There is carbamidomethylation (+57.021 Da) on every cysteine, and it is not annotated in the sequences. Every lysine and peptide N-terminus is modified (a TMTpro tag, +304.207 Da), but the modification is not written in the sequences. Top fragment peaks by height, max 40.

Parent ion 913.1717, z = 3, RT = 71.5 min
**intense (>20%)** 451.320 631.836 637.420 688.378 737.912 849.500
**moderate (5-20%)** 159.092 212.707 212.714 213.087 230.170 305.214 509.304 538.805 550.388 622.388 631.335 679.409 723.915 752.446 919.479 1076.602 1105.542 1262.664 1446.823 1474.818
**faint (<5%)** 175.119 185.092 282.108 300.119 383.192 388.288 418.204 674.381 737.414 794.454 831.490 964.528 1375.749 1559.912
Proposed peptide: GRISVGSDADLVIWDPDSVK, confident
Chemical formula: C109[13C]14H199N27[15N]4O38
Monoisotopic mass: 2736.4943 Da
Precursor mass error: -0.4 ppm
Protein's organism: Rattus norvegicus
Observed mass: 2736.493 Da
Peak labels: 159.09 (imm. W) | 185.09 (DP-CO internal) | 213.09 (DP internal) | 282.11 (PDS-H2O internal) | 300.12 (PDS internal) | 305.21 (cleaved tag) | 451.32 (y_1) | 538.81 (b_8^2) | 550.39 (y_2) | 631.84 (b_10^2) | 637.42 (y_3) | 688.38 (b_11^2) | 737.91 (b_12^2) | 752.45 (y_4) | 794.45 (b_13^2) | 831.49 (y_5-H2O) | 849.50 (y_5) | 964.53 (y_6) | 1076.60 (b_8) | 1262.66 (b_10) | 1375.75 (b_11) | 1446.82 (a_12) | 1474.82 (b_12)

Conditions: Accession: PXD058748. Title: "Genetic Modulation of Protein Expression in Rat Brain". The sample was prepared from Rattus norvegicus. Recorded for this sample: material: whole brain. Cleavage enzyme: trypsin. The instrument was Orbitrap Fusion, and the fragmentation method was HCD.